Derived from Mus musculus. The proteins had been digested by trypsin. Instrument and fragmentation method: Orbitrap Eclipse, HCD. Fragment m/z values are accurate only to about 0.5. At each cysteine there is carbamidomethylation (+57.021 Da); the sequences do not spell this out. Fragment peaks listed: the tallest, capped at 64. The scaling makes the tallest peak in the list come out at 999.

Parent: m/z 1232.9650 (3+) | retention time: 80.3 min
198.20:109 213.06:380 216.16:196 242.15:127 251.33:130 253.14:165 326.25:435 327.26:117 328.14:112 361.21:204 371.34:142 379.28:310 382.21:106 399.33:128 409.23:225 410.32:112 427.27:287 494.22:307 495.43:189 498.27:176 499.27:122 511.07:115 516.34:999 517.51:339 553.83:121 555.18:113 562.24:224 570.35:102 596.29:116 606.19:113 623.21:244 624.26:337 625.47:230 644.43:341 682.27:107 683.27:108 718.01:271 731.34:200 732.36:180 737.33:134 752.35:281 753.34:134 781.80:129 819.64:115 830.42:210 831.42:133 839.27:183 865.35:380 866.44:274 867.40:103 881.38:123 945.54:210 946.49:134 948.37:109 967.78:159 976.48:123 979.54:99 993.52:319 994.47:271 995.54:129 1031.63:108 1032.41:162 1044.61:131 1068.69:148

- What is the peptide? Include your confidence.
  {"KLHDEEIQELQAQIQEQHVQIDVDVSKPDLTA": "firm, 99%"}

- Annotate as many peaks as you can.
  516.34 = y5, 644.43 = y6, 731.34 = y7, 830.42 = y8, 945.54 = y9, 1044.61 = y10, 242.15 = b2, 379.28 = b3, 494.22 = b4, 623.21 = b5, 752.35 = b6, 865.35 = b7, 993.52 = b8, 718.01 = b12^2, 498.27 = y5-H2O, 361.21 = b3-H2O, 976.48 = b8-NH3, 517.51 = y5 isotope, 753.34 = b6 isotope, 831.42 = y8 isotope, 946.49 = y9 isotope

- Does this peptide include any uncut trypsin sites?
  The chain stayed uncut after K1, which makes 1.

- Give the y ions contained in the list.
  y5, y6, y7, y8, y9 and y10.

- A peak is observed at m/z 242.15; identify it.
  That's b2 at m/z 242.15, in other words the first 2 residues (KL), charge 1+.

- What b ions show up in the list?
  b2, b3, b4, b5, b6, b7, b8 and b12.